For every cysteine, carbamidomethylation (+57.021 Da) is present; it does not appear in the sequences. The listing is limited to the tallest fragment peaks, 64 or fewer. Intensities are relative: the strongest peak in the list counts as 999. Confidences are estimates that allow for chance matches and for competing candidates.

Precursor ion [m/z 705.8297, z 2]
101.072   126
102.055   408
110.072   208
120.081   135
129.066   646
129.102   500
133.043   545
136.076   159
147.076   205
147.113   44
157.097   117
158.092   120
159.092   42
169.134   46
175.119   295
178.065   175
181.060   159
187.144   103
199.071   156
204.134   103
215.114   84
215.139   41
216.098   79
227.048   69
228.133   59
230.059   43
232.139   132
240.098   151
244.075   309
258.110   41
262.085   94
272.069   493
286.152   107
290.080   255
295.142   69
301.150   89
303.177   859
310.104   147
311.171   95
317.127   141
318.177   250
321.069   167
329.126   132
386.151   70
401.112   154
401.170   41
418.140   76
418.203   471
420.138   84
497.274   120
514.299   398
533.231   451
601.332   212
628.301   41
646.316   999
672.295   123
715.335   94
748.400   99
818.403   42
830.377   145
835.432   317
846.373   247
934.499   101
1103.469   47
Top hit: GVCCVSFSPVNGK [0.99]
Chemical formula: C59H95N17O19S2 | Error: +1.2 ppm | Explained intensity: 27% | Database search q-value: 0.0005 | Source protein: Echinoderm microtubule-associated protein-like 2 (DPMN_101980, A0A9D4LKE9) | Species: Dreissena polymorpha | Neutral mass: 1409.645 Da | Order not shown by the fragments: G1-V2, P9-V10
Ion assignments: 133.043 Imm-C(cam), 129.102 a2, 514.299 y5, 835.432 y8, 318.177 y3, 601.332 y6, 317.127 b3, 120.081 Imm-F, 497.274 y5-NH3, 157.097 b2, 204.134 y2, 934.499 y9, 748.400 y7, 311.171 internal PVN, 301.150 y3-NH3, 420.138 internal VCC, 147.113 y1, 818.403 y8-NH3

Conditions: The material is from Dreissena polymorpha. Digest: trypsin. The measurements were made on Q Exactive HF.